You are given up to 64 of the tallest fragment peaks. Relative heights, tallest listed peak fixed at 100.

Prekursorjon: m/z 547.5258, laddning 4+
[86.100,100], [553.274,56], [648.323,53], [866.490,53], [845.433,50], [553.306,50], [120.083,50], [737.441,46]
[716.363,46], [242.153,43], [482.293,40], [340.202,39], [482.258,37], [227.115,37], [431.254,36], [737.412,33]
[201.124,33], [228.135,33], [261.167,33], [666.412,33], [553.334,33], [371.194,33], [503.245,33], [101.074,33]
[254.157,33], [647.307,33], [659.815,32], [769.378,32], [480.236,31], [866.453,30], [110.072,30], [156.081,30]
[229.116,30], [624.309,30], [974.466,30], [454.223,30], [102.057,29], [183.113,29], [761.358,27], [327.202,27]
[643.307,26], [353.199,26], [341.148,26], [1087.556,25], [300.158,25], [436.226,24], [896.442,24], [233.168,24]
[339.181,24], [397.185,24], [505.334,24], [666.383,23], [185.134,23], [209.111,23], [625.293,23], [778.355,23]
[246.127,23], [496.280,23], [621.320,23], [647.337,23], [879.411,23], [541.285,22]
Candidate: IDGQQTIIAC[Carbamidomethyl]IESHQFQAK
How sure: highly likely, 90%
Competing matches: n/a
Modifications: carbamidomethylation on C10
Formula: C94H151N27O31S
Error: -2.2 ppm
Bond coverage: 7 of 18
Source protein: F-actin-capping protein subunit alpha-2 (CAPZA2, P47755)
Position in protein: 148-166
Residues the ladder does not order: I1-D2, G3-T6, A9-C10, S13-K19
What each peak is: [(845.433, "y7"), (974.466, "y8"), (1087.556, "y9"), (659.815, "y11²⁺"), (716.363, "y12²⁺"), (229.116, "b2"), (643.307, "b6"), (371.194, "y6-NH3²⁺"), (625.293, "b6-H2O"), (201.124, "a2"), (102.057, "E immonium"), (110.072, "H immonium"), (120.083, "F immonium")]

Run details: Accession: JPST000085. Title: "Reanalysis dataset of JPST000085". Sample: Homo sapiens. Deep single-shot proteome profiling of a human induced pluripotent stem cell line using a two-meter monolithic silica C18 capillary column without prefractionation. There are no experimental groups; runs appear to be repeated analyses of three samples. Sample details: strain: 585A1 induced pluripotent stem cell line; material: cells. Protein digestion was performed with trypsin. Spectra were acquired on TripleTOF 5600.